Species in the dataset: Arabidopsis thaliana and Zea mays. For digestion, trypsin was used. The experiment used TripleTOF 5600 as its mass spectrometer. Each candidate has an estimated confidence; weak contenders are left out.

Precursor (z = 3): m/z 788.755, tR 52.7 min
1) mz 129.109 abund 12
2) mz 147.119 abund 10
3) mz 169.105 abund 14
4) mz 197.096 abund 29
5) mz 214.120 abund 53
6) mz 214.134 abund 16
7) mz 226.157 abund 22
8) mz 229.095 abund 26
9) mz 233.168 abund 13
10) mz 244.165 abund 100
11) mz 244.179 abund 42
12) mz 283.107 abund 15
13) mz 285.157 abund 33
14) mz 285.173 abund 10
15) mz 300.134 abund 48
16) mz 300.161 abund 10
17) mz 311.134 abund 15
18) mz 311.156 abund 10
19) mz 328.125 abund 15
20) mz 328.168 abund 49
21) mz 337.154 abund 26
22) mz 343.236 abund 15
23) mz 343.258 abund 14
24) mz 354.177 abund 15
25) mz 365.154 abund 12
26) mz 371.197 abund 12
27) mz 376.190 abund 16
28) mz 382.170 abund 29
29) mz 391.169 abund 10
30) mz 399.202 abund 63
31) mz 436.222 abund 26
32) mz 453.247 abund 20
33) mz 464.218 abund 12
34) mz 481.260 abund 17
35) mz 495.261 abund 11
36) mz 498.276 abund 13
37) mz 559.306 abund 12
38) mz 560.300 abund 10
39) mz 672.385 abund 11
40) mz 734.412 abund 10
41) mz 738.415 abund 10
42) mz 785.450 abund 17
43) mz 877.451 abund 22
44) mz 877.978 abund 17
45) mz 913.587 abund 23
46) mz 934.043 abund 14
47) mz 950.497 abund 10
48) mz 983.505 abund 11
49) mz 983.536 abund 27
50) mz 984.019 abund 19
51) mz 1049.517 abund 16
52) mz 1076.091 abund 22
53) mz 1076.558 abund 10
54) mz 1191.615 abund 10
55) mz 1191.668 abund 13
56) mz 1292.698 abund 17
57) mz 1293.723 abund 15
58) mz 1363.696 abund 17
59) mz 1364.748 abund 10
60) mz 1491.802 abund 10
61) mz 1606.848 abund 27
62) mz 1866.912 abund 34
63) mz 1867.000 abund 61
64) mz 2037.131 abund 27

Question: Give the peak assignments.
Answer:
mz,ion
147.119,y1
197.096,b2-NH3
214.120,b2
226.157,y2-H2O
229.095,int. NN
244.165,y2
285.157,int. NAV
300.134,int. NNA
300.161,a3
311.134,b3-NH3
328.168,b3
343.236,y3
376.190,int. LFD
382.170,b4-NH3
391.169,int. FDQ
399.202,b4
464.218,int. QATY
481.260,b5-NH3
498.276,b5
559.306,y5
672.385,y6
785.450,y7
877.451,y15(2+)
913.587,y8
983.505,b9-H2O
983.536,y17(2+)
1076.091,y19(2+)
1191.668,y10
1292.698,y11
1293.723,y11 13C
1363.696,y12
1491.802,y13
1606.848,y14
1867.000,y16
2037.131,y18

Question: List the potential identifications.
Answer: VNNAVLFDQATYDKLLSEVPK 99%

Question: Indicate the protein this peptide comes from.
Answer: 40S ribosomal protein S25-2 (RPS25B_2, A0A317YGV5, Zea mays), residues 117 to 137 (not unique: other genes encoding it, 9).

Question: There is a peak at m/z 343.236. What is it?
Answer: Ion: y3. m/z: 343.236. Corresponds to the last 3 residues (VPK), charge 1+.

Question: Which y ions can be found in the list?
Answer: y1, y2, y3, y5, y6, y7, y8, y10, y11, y12, y13, y14, y15, y16, y17, y18 and y19.